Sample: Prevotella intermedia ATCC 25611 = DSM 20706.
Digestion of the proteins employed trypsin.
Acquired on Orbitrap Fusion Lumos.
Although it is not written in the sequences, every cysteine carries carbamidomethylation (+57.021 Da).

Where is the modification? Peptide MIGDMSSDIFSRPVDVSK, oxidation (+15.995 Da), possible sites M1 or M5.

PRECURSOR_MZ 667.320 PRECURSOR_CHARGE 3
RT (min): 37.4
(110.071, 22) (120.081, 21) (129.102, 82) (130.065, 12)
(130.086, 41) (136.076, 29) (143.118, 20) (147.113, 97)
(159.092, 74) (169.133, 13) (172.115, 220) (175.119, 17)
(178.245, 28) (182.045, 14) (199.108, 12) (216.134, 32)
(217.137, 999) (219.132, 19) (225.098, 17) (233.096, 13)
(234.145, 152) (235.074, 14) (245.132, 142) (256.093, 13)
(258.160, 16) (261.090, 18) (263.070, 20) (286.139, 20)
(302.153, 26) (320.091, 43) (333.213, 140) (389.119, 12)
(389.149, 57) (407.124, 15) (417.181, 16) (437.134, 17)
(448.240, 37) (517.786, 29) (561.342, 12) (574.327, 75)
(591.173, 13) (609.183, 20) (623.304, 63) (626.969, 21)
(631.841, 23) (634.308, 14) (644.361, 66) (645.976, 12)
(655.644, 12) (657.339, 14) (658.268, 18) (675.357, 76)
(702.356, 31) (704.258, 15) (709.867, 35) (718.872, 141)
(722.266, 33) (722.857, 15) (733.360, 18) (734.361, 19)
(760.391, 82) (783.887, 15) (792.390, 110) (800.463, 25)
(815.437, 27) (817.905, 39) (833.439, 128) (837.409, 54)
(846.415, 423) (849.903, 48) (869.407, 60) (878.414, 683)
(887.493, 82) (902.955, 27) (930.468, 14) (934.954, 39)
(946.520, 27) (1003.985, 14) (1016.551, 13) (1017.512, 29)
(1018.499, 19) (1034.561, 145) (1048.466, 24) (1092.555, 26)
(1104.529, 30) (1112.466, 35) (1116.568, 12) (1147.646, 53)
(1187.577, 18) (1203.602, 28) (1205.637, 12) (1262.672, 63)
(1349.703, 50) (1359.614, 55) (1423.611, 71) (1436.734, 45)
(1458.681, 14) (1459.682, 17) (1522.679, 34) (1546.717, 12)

Judged by b2 at 245.132, y14 2+ at 792.390 and y16 2+ at 878.414, the fit is to M5 and not to M1. The site of modification is M5; the peptide is MIGDM(ox)SSDIFSRPVDVSK.

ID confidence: 99%
Assignments: [(217.14, "a2"), (878.41, "y16 2+"), (846.42, "y16-CH4SO 2+"), (234.15, "y2"), (1034.56, "y9"), (245.13, "b2"), (718.87, "y13 2+"), (333.21, "y3"), (792.39, "y14 2+"), (147.11, "y1"), (887.49, "y8"), (760.39, "y14-CH4SO 2+"), (129.10, "y1-H2O"), (675.36, "y12 2+"), (574.33, "y10 2+"), (644.36, "y6"), (1262.67, "y11"), (869.41, "y16-H2O 2+"), (1147.65, "y10"), (1349.70, "y12"), (849.90, "y15 2+"), (1436.73, "y13"), (320.09, "internal GDM(ox)"), (130.09, "y1-NH3"), (934.95, "y17 2+"), (817.91, "y15-CH4SO 2+"), (448.24, "y4"), (709.87, "y13-H2O 2+"), (216.13, "y2-H2O"), (517.79, "y9 2+"), (902.96, "y17-CH4SO 2+"), (302.15, "b3"), (800.46, "y7"), (631.84, "y11 2+"), (120.08, "immonium F"), (286.14, "internal IGD"), (263.07, "internal DM(ox)"), (437.13, "internal DM(ox)SS"), (417.18, "b4"), (407.12, "internal GDM(ox)S"), (235.07, "internal M(ox)S"), (1016.55, "y9-H2O")]
Likely interfering peptide: MEQLPLPESYK [z=2] - b2 261.09, b3 389.15, y5 623.30, y7 833.44, y8 946.52